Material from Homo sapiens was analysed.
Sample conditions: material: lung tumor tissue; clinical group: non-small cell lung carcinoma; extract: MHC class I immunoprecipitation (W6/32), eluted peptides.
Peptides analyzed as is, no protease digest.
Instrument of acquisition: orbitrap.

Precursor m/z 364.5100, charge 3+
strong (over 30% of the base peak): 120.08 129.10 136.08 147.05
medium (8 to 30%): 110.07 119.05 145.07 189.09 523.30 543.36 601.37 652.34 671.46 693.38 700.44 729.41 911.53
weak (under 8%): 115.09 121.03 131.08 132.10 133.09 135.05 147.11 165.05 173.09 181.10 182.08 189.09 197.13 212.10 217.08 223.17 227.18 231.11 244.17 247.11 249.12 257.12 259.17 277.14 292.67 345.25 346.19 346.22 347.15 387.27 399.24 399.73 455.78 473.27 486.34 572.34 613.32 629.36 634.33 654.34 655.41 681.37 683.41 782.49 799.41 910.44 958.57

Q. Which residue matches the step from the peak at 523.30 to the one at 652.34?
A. The distance between the peaks is 129.04, which fits the residue mass of glutamate (E), 129.04.

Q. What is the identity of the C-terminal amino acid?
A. Y (tyrosine).

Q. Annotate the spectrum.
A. {"182.08": "y1 +Y", "523.30": "y4 +GRK", "652.34": "y5 +E", "799.41": "y6 +F", "910.44": "b7", "634.33": "y5-H2O", "120.08": "imm. F", "136.08": "imm. Y"}

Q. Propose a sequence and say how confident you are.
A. YEFEGRKY
Estimated confidence: confident
Probable second peptide in the scan: YQEKGVRVL, charge 3, m/z 364.55; its peaks: y1 132.10, y3 387.27, y4 486.34, y5 543.36, y6 671.46